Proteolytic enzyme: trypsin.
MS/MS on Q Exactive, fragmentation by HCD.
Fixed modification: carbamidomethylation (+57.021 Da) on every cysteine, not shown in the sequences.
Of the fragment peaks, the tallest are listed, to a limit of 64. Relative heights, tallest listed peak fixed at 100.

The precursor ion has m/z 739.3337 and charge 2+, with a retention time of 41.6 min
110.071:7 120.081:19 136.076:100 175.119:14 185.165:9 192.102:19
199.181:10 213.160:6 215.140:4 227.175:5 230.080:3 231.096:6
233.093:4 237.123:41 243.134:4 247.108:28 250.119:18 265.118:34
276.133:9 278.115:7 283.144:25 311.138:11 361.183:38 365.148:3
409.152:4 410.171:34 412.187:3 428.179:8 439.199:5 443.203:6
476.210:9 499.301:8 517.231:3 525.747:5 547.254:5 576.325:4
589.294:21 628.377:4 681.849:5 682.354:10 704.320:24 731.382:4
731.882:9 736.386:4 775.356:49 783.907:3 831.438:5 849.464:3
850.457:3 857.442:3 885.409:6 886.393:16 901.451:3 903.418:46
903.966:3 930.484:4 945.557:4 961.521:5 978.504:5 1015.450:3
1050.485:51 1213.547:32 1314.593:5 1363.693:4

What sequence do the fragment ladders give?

For the precursor at m/z 739.3337 in charge state 2+, the neutral mass is 1476.653 Da.

Here is the y series, read from the C-terminus and starting from water plus a proton (19.018):
y1 175.119: +156.101 = R
y 361.183: +186.064 = a gap (could be W, or A + D, or E + G, in either order)
y 476.210: +115.027 = D
y 589.294: +113.084 = L/I
y 704.320: +115.026 = D
y 775.356: +71.036 = A
y 903.418: +128.062 = Q
y 1050.485: +147.067 = F
y 1213.547: +163.062 = Y
y 1314.593: +101.046 = T
From the last y ion to the intact peptide (MH+): 163.07 = Y

b ladder as read from the N-terminus, with a proton (1.007) as the base:
b2 265.118: +264.111 = a gap (could be T + Y, in either order)
b3 428.179: +163.061 = Y

What the steps support is YTYFQADLD[gap 186.064]R; they leave the rest open. Each L may be isoleucine.

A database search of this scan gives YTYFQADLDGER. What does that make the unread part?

Gap 186.064 -> GE (186.064)
Total: 1476.652 Da calculated, 1476.653 Da from the precursor.

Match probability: 0.99
Assigned peaks: 120.081 imm(F) | 136.076 imm(Y) | 175.119 y1 | 237.123 a2 | 247.108 b2-H2O | 265.118 b2 | 276.133 int FQ | 283.144 int YF-CO | 311.138 int YF | 361.183 y3 | 410.171 b3-H2O | 412.187 int TYF | 428.179 b3 | 439.199 int YFQ | 443.203 y8-H2O++ | 476.210 y4 | 517.231 y9-NH3++ | 525.747 y9++ | 589.294 y5 | 704.320 y6 | 775.356 y7 | 885.409 y8-H2O | 886.393 y8-NH3 | 903.418 y8 | 1050.485 y9 | 1213.547 y10 | 1314.593 y11